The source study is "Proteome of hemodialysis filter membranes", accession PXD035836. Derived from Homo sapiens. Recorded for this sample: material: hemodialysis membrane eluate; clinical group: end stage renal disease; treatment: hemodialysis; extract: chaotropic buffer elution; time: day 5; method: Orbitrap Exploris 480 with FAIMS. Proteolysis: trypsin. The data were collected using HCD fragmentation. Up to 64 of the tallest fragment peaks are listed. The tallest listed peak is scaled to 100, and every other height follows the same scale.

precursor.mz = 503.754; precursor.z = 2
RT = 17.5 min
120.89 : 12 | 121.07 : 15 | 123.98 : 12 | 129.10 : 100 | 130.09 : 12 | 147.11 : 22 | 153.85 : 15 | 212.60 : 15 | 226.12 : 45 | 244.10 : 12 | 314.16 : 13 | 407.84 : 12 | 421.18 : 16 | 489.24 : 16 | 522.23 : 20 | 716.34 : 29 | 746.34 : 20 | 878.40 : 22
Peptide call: KDQLTC(cam)NK
Certainty: high
Calculated monoisotopic mass: 1005.4913 Da
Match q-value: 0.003
Source protein: Complement C3 (C3, P01024)
Cleavage: one end was not made by the enzyme
Order taken from the database: D2-L4
Identified fragments:
120.89 : 12 ? | 121.07 : 15 ? | 123.98 : 12 ? | 129.10 : 100 y(1)-H2O | 130.09 : 12 y(1)-NH3 | 147.11 : 22 y(1) | 153.85 : 15 ? | 212.60 : 15 ? | 226.12 : 45 b(2)-H2O | 244.10 : 12 ? | 314.16 : 13 ? | 407.84 : 12 ? | 421.18 : 16 y(3) | 489.24 : 16 ? | 522.23 : 20 y(4) | 716.34 : 29 ? | 746.34 : 20 b(6) | 878.40 : 22 y(7)